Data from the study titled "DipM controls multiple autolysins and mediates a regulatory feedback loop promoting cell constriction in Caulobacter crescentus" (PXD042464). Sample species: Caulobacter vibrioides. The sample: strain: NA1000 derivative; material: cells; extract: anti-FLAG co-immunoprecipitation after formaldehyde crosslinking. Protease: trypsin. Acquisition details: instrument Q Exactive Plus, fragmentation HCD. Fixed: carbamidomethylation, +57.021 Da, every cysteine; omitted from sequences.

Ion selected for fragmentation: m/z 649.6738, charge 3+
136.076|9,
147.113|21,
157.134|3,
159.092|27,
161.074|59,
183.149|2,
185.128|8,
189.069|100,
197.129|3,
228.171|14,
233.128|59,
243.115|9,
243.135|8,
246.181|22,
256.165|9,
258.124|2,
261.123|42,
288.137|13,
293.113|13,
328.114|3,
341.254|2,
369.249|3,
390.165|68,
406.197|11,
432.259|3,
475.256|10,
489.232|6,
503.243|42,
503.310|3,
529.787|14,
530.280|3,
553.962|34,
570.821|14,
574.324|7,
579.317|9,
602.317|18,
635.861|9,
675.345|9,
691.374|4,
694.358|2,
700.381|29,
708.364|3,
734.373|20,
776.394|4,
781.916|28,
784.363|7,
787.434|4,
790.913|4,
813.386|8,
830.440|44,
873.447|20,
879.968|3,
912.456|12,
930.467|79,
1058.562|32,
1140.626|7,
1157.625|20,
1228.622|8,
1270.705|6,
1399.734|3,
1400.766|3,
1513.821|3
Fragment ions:
m/z 147.113: y1 +K
m/z 246.181: y2 +V
m/z 432.259: y3 +W
m/z 675.345: y6 +GDA
m/z 776.394: y7 +T
m/z 873.447: y8 +P
m/z 930.467: y9 +G
m/z 1058.562: y10 +K
m/z 529.787: y10 2+
m/z 1157.625: y11 +V
m/z 579.317: y11 2+
m/z 1270.705: y12 +I
m/z 635.861: y12 2+
m/z 700.381: y13 2+ +E
m/z 781.916: y14 2+ +Y
m/z 830.440: y15 2+ +P
m/z 553.962: y15 3+
m/z 879.968: y16 2+ +V
m/z 189.069: b2 +GM
m/z 288.137: b3 +V
m/z 228.171: y2-H2O
m/z 912.456: y9-H2O
m/z 691.374: y13-H2O 2+
m/z 161.074: a2
m/z 197.129: internal-VP
m/z 233.128: internal-PY-CO
m/z 243.135: internal-EI
m/z 258.124: internal-AW
m/z 261.123: internal-PY
m/z 293.113: internal-YE
m/z 341.254: internal-IVK
m/z 390.165: internal-PYE
m/z 406.197: internal-YEI
m/z 489.232: internal-VPYE
m/z 602.317: internal-PYEIV
m/z 136.076: imm. Y
m/z 159.092: imm. W
Plausible peptides: {"GMVPYEIVKGPTGDAWVK": 0.99}
Chemical formula: C90H139N21O25S
Theoretical neutral mass: 1945.9972 Da
Precursor error: +1.2 ppm
Share of listed intensity explained: 82%
Bond coverage: 14 of 17
Protein match: Chaperone protein DnaK (dnaK, P20442)
Protein's organism: Caulobacter vibrioides
Neutral mass: 1946.000 Da
Order taken from the database: G1-M2, G13-A15